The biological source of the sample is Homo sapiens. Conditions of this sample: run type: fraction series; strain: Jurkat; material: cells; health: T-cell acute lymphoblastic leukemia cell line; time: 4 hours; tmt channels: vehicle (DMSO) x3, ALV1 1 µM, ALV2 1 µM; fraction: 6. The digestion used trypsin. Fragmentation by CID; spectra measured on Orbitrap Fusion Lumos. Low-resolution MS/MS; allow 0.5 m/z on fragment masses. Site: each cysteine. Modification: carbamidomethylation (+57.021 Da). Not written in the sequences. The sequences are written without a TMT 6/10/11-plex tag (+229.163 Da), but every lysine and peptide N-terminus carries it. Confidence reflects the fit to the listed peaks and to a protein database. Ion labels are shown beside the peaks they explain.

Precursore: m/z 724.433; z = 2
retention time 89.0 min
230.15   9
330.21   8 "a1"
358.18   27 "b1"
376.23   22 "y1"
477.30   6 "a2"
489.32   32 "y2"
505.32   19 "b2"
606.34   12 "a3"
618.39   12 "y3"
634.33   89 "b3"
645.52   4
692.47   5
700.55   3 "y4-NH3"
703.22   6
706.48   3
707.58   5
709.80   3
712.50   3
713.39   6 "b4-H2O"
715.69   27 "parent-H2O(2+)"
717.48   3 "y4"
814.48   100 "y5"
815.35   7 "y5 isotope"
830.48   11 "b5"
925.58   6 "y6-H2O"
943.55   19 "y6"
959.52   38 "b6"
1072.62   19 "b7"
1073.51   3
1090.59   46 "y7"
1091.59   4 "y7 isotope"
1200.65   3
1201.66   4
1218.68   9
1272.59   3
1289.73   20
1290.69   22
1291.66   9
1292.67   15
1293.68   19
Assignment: QFEPVEIK
Conf.: very high
Alternative assignments: none close
Molecular formula: C62[13C]8H112N12[15N]2O18; Intensity explained: 78%; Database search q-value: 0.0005; Protein match: Protein SPT2 homolog (SPTY2D1, Q68D10); Position in protein: 180-187; Neutral mass: 1446.851 Da